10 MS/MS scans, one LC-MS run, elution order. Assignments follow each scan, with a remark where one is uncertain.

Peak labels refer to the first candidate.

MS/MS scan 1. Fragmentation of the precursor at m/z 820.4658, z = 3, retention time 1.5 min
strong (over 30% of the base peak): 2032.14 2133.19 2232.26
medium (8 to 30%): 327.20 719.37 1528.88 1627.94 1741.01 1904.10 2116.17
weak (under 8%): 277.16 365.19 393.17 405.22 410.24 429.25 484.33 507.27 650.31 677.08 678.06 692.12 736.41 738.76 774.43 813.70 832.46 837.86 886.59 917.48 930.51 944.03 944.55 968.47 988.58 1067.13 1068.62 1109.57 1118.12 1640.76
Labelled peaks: 2133.19 [y_20] | 2232.26 [y_21] | 2032.14 [y_19] | 327.20 [b_3] | 1528.88 [y_14] | 1627.94 [y_15] | 2116.17 [y_20-NH3] | 1904.10 [y_17] | 719.37 [b_7] | 1741.01 [y_16] | 1068.62 [y_10-NH3] | 832.46 [b_8] | 410.24 [b_4-H2O] | 944.03 [y_17-NH3++] | 484.33 [y_4-H2O]
Best match: NLVTGAYLVNITDEAGKVVLNKK 90%

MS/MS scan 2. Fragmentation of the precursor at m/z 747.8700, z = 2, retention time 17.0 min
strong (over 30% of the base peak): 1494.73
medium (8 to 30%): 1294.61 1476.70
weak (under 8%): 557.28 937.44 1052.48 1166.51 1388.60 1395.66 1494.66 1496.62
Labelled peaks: 1494.73 [p] | 1294.61 [y_12] | 1395.66 [y_13] | 1166.51 [y_11] | 937.44 [y_9] | 1052.48 [y_10]
Best match: VTKNDGSSETIESK 90%

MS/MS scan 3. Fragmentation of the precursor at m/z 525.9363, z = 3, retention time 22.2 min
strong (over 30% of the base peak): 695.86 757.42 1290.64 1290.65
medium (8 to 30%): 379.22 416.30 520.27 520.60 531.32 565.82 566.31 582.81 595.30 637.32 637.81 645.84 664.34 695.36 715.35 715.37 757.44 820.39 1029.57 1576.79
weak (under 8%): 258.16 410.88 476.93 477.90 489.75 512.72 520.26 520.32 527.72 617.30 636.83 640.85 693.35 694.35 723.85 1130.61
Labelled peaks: 1290.65 [y_11] | 757.42 [y_6] | 695.86 [y_12++ M+1] | 695.36 [y_12++] | 1029.57 [y_9] | 565.82 [y_10++] | 520.27 [p-NH3+++] | 531.32 [y_4] | 637.32 [y_11-NH3++] | 379.22 [y_6++] | 416.30 [y_3] | 258.16 [a_2] | 636.83 [y_11-H2O++] | 1130.61 [y_10]
Best match: WVC[Carbamidomethyl]TSGKPEDLKR 99%

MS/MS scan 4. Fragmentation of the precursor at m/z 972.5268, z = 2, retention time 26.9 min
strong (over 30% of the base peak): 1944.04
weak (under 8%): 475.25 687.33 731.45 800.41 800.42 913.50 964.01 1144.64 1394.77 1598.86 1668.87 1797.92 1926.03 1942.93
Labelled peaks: 1944.04 [p] | 1394.77 [y_12] | 1797.92 [b_16] | 1144.64 [y_10] | 913.50 [b_8] | 800.41 [b_7] | 731.45 [y_6] | 964.01 [p-NH3++] | 475.25 [y_4] | 1668.87 [b_15] | 687.33 [b_6]
Best match: GVYMVHIIQGDKKQAEK 90%

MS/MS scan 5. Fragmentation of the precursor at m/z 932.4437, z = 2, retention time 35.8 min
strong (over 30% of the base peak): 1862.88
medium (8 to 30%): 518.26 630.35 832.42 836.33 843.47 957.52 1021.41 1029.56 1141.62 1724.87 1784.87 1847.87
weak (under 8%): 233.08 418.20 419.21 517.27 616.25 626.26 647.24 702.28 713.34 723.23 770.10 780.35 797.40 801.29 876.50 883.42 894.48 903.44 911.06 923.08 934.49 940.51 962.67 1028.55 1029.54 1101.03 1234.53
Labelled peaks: 836.33 [b_7] | 630.35 [y_5] | 843.47 [y_7] | 1021.41 [b_9] | 1141.62 [y_10] | 957.52 [y_8] | 723.23 [b_6] | 517.27 [y_4] | 418.20 [y_3] | 1234.53 [b_11] | 1028.55 [y_9]
Best match: SDMQNM[Oxidation]IANNVIVENR 70% / SDM[Oxidation]QNMIANNVIVENR 15%
The fragments leave the site open.

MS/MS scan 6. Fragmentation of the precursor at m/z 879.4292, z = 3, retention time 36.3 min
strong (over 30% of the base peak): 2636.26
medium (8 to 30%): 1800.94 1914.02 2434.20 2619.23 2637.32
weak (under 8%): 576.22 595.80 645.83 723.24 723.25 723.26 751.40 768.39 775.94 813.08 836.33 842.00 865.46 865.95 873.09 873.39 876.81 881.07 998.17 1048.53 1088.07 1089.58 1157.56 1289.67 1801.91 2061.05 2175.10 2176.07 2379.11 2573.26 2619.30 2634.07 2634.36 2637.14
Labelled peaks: 2636.26 [p] | 2434.20 [y_21] | 1800.94 [y_16] | 1914.02 [y_17] | 2175.10 [y_19] | 2061.05 [y_18] | 768.39 [y_20+++] | 1088.07 [y_19++] | 1289.67 [y_11] | 836.33 [b_7] | 723.24 [b_6] | 865.46 [y_15++] | 595.80 [y_10++] | 751.40 [y_13++] | 576.22 [b_5]
Best match: SDMQNM[Oxidation]IANNVIVENRNPQGFTK 85%

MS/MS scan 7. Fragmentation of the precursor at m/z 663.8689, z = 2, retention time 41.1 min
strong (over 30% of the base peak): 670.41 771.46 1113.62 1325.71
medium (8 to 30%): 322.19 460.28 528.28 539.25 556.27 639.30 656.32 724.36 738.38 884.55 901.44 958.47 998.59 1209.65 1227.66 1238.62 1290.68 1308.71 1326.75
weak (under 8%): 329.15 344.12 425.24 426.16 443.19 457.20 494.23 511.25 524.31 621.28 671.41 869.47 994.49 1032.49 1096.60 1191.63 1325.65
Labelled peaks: 771.46 [y_7] | 670.41 [y_6] | 1113.62 [y_10] | 884.55 [y_8] | 539.25 [b_5-NH3] | 998.59 [y_9] | 556.27 [b_5] | 460.28 [y_4] | 1227.66 [y_11] | 1209.65 [y_11-H2O] | 443.19 [b_4] | 524.31 [PLDVV internal] | 329.15 [b_3] | 426.16 [b_4-NH3] | 457.20 [NDNL internal] | 425.24 [PLDV internal] | 344.12 [NDN internal] | 1096.60 [y_10-NH3]
Best match: VNDNLTPLDVVK 99%

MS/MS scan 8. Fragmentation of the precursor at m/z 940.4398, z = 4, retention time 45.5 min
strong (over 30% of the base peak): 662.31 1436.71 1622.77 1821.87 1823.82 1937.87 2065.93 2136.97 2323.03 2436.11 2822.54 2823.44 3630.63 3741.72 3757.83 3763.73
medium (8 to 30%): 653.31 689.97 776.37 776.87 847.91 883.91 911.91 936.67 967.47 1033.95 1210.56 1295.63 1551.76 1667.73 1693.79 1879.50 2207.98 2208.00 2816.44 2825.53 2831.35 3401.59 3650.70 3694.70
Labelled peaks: 2323.03 [y_22] | 1937.87 [y_18] | 1436.71 [b_12] | 2436.11 [y_23] | 2136.97 [y_20] | 1823.82 [y_17] | 2065.93 [y_19] | 662.31 [b_11++] | 1622.77 [b_14] | 1821.87 [b_16] | 3630.63 [y_33] | 2208.00 [y_21] | 1667.73 [y_15] | 776.87 [b_13++ M+1] | 653.31 [b_11-H2O++] | 776.37 [b_13++] | 1693.79 [b_15] | 883.91 [y_16++]
Best match: KDDLSKFEC[Carbamidomethyl]TVIDAAQNGVM[Oxidation]DSSSRPNADDSTLR 90%

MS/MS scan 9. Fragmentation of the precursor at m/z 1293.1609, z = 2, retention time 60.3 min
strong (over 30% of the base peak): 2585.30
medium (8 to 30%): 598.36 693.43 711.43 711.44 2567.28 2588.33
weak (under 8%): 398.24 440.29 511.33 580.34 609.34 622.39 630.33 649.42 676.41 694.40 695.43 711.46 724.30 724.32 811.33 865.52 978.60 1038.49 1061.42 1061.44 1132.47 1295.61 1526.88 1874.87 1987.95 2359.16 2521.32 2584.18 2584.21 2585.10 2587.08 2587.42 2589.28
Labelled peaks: 2585.30 [p] | 693.43 [b_7-H2O] | 711.44 [b_7] | 598.36 [b_6] | 580.34 [b_6-H2O] | 511.33 [b_5] | 811.33 [y_7] | 1874.87 [y_17] | 1132.47 [y_10] | 1061.42 [y_9] | 724.30 [y_6] | 2359.16 [y_22] | 694.40 [b_7-NH3] | 1987.95 [y_18] | 978.60 [b_10] | 440.29 [b_4] | 630.33 [PGLSFQ internal] | 865.52 [b_9]
Best match: IINVASIPGLSFQLASYSSNNSM[Oxidation]R 90%

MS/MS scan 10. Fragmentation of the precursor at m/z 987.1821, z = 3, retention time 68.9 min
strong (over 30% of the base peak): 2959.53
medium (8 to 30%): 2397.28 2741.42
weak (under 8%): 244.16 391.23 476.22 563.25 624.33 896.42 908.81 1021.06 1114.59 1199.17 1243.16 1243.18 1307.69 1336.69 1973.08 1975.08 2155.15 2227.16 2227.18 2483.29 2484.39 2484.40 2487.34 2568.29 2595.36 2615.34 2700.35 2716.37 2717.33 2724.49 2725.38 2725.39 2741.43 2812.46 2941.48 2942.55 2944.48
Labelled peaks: 2959.53 [p] | 2397.28 [y_21] | 2741.42 [y_24] | 2812.46 [y_25] | 2227.18 [y_19] | 1336.69 [y_11] | 2716.37 [b_24] | 896.42 [y_7] | 563.25 [b_5] | 1021.06 [y_17++] | 244.16 [y_2] | 391.23 [y_3] | 476.22 [b_4] | 2595.36 [y_23-H2O] | 624.33 [y_10-H2O++]
Best match: FAQESGLADHIILLDAQKLDENFFPK 90%

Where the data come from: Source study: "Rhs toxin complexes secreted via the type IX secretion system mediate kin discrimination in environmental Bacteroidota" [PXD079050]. The biological material was derived from Chryseobacterium nematophagum. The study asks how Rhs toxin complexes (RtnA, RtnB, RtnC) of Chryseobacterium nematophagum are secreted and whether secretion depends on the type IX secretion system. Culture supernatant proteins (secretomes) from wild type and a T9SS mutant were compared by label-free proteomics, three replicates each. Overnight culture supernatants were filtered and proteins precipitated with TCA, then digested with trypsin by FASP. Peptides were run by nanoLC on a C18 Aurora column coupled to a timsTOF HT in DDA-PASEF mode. Recorded for this sample: material: culture supernatant (secreted proteins); genotype: wild type; time: overnight culture; extract: TCA precipitation. Proteins were subjected to digestion with trypsin. Analysis was carried out on timsTOF HT.